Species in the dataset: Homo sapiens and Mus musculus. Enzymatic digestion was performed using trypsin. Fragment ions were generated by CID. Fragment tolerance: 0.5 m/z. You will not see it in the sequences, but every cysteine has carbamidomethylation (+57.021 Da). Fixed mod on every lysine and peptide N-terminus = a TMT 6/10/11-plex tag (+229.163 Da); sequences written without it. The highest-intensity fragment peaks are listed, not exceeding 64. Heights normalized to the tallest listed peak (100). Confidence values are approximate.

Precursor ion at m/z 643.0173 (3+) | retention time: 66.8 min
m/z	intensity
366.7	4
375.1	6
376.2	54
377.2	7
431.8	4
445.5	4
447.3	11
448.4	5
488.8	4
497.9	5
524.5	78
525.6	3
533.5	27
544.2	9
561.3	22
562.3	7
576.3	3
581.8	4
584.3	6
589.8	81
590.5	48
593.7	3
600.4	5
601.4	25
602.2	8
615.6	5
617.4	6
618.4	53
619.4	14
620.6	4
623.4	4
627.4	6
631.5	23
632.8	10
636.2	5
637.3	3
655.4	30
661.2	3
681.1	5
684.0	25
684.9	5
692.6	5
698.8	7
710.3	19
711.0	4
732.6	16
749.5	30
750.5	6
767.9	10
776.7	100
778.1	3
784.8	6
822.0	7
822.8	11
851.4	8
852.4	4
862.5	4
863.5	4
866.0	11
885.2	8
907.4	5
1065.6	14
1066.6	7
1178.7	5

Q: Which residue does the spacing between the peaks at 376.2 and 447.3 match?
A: It works out to 71.1, which fits alanine (A) (residue mass 71.0).

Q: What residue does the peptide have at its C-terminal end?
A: Lysine, i.e. K.

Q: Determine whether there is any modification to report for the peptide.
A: No reportable modification.

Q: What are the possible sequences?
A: FGDLSSASAIMGNAK, 0.99

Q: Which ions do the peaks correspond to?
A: y1 = 376.2 | y2 = 447.3 | y3 = 561.3 | y4 = 618.4 | y6 = 862.5 | b7 = 907.4 | b8++ = 497.9 | b9 = 1065.6 | b9++ = 533.5 | b11++ = 655.4 | b12++ = 684.0 | b14++ = 776.7 | y3-NH3 = 544.2 | y4-H2O = 600.4 | y4-NH3 = 601.4 | b9-H2O++ = 524.5 | y10++ or b10++ = 589.8 | y5 or b5 = 749.5 | y2 isotope = 448.4 | y3 isotope = 562.3 | y4-NH3 isotope = 602.2 | y4 isotope = 619.4 | b9 isotope = 1066.6

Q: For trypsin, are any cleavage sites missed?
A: None present.

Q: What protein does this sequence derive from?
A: Hemoglobin subunit beta-1 (Hbb-b1, P02088, Mus musculus), residues 46 to 60 (other genes whose proteins hold it: 3).

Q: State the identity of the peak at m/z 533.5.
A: m/z 533.5: b9++, the first 9 residues (FGDLSSASA), charge 2+.

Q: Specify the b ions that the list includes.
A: b7, b8, b9, b11, b12 and b14.